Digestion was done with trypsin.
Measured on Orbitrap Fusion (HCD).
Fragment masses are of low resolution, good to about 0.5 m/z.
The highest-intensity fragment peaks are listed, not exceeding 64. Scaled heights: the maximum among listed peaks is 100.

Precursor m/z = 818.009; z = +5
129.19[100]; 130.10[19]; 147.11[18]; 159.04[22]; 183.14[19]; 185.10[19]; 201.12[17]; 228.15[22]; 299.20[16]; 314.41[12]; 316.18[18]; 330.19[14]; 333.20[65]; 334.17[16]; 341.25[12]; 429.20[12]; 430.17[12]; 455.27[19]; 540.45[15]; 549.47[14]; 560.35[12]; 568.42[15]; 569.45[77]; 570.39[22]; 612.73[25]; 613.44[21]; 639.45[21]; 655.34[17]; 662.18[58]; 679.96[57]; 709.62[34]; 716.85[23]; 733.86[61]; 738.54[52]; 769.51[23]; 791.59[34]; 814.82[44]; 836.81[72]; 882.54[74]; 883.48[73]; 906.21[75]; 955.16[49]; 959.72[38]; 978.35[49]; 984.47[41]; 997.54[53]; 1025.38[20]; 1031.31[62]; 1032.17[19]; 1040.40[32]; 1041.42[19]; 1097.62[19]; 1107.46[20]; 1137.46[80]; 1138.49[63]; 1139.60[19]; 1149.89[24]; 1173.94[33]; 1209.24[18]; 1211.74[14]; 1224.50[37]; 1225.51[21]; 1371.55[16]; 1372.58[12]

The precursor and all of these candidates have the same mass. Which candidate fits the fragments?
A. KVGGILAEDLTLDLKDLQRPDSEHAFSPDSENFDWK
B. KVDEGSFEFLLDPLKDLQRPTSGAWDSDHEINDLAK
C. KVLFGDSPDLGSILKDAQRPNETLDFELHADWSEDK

A, that is, KVGGILAEDLTLDLKDLQRPDSEHAFSPDSENFDWK. Matched b and y ions per candidate: 27 for A, 6 for B and 8 for C.

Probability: 99%
Fragment annotation:
147.11,y1
333.20,y2
1040.40,y8
1137.46,y9
569.45,y9^2
1224.50,y10
612.73,y10^2
1371.55,y11
959.72,y24^3
1149.89,y29^3
1173.94,y30^3
228.15,b2
455.27,b5
568.42,b6
639.45,b7
1097.62,b11
549.47,b11^2
836.81,b23^3
955.16,b26^3
129.19,y1-H2O
316.18,y2-NH3
540.45,a6 or b11-H2O^2
1031.31,b19-H2O^2 or y26^3
159.04,immonium W
1041.42,y8 M+1
1138.49,y9 M+1
1225.51,y10 M+1
1372.58,y11 M+1